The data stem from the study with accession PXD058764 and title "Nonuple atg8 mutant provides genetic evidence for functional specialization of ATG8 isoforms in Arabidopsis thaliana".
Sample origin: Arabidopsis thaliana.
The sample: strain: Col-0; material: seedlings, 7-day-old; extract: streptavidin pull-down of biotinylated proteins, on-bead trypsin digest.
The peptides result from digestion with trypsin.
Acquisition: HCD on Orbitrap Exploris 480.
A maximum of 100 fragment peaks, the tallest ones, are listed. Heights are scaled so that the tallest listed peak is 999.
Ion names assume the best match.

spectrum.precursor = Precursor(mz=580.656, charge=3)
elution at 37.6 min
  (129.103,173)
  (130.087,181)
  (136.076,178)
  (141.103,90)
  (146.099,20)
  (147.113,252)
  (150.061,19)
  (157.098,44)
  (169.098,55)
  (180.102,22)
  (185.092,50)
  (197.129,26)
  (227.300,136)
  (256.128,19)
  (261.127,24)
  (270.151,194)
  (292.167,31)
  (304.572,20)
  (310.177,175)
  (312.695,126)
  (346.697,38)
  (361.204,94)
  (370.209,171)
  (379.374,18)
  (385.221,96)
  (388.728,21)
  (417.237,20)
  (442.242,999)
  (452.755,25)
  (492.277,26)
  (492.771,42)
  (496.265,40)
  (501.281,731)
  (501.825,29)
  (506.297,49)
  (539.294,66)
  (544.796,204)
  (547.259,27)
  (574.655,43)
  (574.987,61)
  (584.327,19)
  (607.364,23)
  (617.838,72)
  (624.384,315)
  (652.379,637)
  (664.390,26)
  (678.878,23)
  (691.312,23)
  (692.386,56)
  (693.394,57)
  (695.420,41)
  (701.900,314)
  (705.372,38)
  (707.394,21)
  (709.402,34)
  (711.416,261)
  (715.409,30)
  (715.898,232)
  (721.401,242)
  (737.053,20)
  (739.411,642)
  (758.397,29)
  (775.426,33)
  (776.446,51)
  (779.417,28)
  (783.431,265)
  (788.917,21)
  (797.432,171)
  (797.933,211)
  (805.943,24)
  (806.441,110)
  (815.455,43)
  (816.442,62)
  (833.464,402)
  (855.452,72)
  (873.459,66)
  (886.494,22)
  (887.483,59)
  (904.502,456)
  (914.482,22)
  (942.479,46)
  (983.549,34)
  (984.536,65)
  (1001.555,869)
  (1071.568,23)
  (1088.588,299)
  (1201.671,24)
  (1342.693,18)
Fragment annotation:
- 147.113: y1 +K
- 310.177: y2 +Y
- 506.297: y4 +PV
- 776.446: y6 +NR
- 388.728: y6++
- 833.464: y7 +G
- 417.237: y7++
- 904.502: y8 +A
- 452.755: y8++
- 1001.555: y9 +P
- 501.281: y9++
- 1088.588: y10 +S
- 544.796: y10++
- 1201.671: y11 +I
- 385.221: b3 +RVE
- 442.242: b4 +G
- 539.294: b5 +P
- 270.151: b5++
- 652.379: b6 +I
- 739.411: b7 +S
- 370.209: b7++
- 617.838: b12++
- 715.898: b14++ +PV
- 797.432: b15++ +Y
- 129.103: y1-H2O
- 130.087: y1-NH3
- 292.167: y2-H2O
- 816.442: y7-NH3
- 887.483: y8-NH3
- 984.536: y9-NH3
- 492.771: y9-NH3++
- 1071.568: y10-NH3
- 783.431: y15-H2O++
- 721.401: b7-H2O
- 361.204: b7-H2O++
- 788.917: b15-NH3++
- 624.384: a6
- 711.416: a7
- 574.655: prec-H2O+++
- 574.987: prec-NH3+++
- 141.103: PA-CO internal
- 157.098: SP-CO internal
- 169.098: PA internal
- 185.092: SP internal
- 197.129: PV internal
- 256.128: SPA internal
- 496.265: PAGNR internal
- 136.076: immonium Y
- 797.933: b15++ iso1
Potential peptides:
- RVEGPISPAGNRPVYK (99%)
Calculated mass: 1738.9479 Da | Share of listed intensity explained: 84% | Cleavages seen: 11 of 15 | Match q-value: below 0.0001 | Species: Arabidopsis thaliana | Order not shown by the fragments: R1-E3, N11-R12, P13-V14